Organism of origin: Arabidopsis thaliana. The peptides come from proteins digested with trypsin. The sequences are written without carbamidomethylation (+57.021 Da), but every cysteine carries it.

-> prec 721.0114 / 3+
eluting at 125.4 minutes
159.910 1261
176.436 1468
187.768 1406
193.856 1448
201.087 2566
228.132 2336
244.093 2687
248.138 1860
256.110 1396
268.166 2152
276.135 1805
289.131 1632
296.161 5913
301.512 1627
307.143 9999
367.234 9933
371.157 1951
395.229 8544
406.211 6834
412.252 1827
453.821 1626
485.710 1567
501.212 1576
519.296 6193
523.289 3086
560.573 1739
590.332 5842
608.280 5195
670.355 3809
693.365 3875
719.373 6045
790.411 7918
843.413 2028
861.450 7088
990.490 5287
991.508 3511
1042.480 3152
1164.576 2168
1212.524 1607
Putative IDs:
1. [Gln->pyro-Glu]-QALVQFENEEEAAEALVCK (almost certain)
Modified residues: cyclisation to pyroglutamate on the N-terminus; Calculated mass: 2160.0045 Da; Mass error: +3.6 ppm; Intensity explained: 75%; Bonds covered: 13 of 18; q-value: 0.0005; Observed mass: 2160.012 Da; Residues whose order the peaks leave open: Q1-L3, E7-E9, C18-K19
Ions assigned: 201.09 int(EA); 228.13 int(VQ); 244.09 int(EN); 248.14 int(QF-CO); 268.17 a3; 276.14 int(QF); 289.13 y2-H2O; 296.16 b3; 307.14 y2; 367.23 a4; 395.23 b4; 406.21 y3; 412.25 int(ALVQ); 519.30 y4; 523.29 b5; 590.33 y5; 670.36 b6; 719.37 y6; 790.41 y7; 861.45 y8; 990.49 y9; 1042.48 b9